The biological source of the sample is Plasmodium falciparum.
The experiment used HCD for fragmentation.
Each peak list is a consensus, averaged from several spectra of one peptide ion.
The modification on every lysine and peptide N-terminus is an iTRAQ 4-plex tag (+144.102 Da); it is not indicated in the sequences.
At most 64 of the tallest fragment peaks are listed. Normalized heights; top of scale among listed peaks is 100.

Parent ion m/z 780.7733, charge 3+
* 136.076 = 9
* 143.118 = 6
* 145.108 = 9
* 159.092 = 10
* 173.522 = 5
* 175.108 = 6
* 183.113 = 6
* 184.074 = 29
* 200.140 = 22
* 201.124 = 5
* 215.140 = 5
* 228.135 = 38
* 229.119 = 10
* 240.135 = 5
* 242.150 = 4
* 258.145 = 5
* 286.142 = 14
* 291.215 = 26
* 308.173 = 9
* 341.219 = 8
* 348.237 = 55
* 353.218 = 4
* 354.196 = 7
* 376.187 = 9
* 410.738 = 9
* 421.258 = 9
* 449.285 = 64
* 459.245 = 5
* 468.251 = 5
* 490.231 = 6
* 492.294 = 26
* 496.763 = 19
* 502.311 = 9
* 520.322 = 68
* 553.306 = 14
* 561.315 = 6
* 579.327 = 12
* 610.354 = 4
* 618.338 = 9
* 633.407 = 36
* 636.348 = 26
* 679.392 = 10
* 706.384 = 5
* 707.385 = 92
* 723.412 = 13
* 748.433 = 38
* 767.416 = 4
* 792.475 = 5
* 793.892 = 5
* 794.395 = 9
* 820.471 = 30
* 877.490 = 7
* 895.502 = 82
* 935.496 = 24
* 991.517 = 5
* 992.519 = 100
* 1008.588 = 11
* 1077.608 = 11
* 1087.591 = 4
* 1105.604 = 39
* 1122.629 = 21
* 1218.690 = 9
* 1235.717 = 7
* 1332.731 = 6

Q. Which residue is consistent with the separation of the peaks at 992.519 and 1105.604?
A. Observed 113.085, residue mass 113.084, matched to leucine or isoleucine (L/I).

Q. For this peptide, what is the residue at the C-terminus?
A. The residue is lysine (K).

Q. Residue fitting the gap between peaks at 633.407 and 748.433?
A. The peaks are 115.026 apart, matching aspartate (D) with residue mass 115.027.

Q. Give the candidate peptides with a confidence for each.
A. YLASGAIDGIINIFDIATGK
Reliability: almost certain, 99%
Close rivals: none in contention

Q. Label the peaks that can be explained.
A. 291.22 -> y1 +K | 348.24 -> y2 +G | 449.29 -> y3 +T | 520.32 -> y4 +A | 633.41 -> y5 +I | 748.43 -> y6 +D | 895.50 -> y7 +F | 1008.59 -> y8 +I | 1122.63 -> y9 +N | 1235.72 -> y10 +I | 308.17 -> b1 +Y | 421.26 -> b2 +L | 492.29 -> b3 +A | 579.33 -> b4 +S | 636.35 -> b5 +G | 707.39 -> b6 +A | 820.47 -> b7 +I | 935.50 -> b8 +D | 992.52 -> b9 +G | 1105.60 -> b10 +I | 1218.69 -> b11 +I | 1332.73 -> b12 +N | 502.31 -> y4-18 | 877.49 -> y7-18 | 553.31 -> y9-17^2+ | 561.32 -> b4-18 | 1087.59 -> b10-18 | 679.39 -> a6 | 792.48 -> a7 | 1077.61 -> a10 | 200.14 -> internal IN-28 | 201.12 -> internal ID-28 | 228.14 -> internal IN | 229.12 -> internal ID | 242.15 -> internal GAI | 286.14 -> internal IDG | 341.22 -> internal IIN | 376.19 -> internal IFD | 490.23 -> internal NIFD | 136.08 -> immonium Y | 145.11 -> tag ion

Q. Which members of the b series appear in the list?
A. b1, b2, b3, b4, b5, b6, b7, b8, b9, b10, b11 and b12.